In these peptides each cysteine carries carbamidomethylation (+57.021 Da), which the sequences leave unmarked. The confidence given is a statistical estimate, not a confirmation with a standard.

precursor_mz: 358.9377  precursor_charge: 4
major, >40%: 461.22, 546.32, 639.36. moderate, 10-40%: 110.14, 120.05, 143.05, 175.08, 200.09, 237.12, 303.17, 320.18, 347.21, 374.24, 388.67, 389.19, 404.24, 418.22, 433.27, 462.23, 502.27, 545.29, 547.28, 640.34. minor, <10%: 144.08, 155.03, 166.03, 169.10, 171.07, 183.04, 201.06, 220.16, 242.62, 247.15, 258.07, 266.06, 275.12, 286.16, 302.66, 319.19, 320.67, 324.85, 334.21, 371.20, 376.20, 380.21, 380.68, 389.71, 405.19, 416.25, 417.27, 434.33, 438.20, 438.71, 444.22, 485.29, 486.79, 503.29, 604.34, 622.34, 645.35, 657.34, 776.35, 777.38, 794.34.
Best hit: (+43.01)-RFGGPVHHQAQR
Assignment confidence: 0.80
Peak assignments:
b(4)+	461.22
y(5)+	639.36
y(6)++	388.67
y(4)+	502.27
y(5)++ or b(6)-H2O++	320.18
b(3)+	404.24
b(4)+ M+1	462.23
y(3)+	374.24
a(4)+	433.27
b(2)+	347.21
b(1)+	200.09
y(1)+	175.08
imm H	110.14
y(5)+ M+1	640.34
y(2)+	303.17
imm F	120.05
y(4)-NH3+	485.29
a(2)+	319.19
b(4)-NH3+	444.22
y(6)+	776.35
y(7)++	438.20
b(7)+	794.34
y(4)+ M+1	503.29
y(5)-NH3+	622.34
y(2)-NH3+	286.16
a(3)+	376.20
b(6)+	657.34
b(3)+ M+1	405.19
y(8)++	486.79

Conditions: The sample comes from Homo sapiens. Digested with trypsin. The peptide ions were fragmented by HCD; the mass spectrometer was Orbitrap Fusion Lumos. Fragment masses are of low resolution, good to about 0.5 m/z.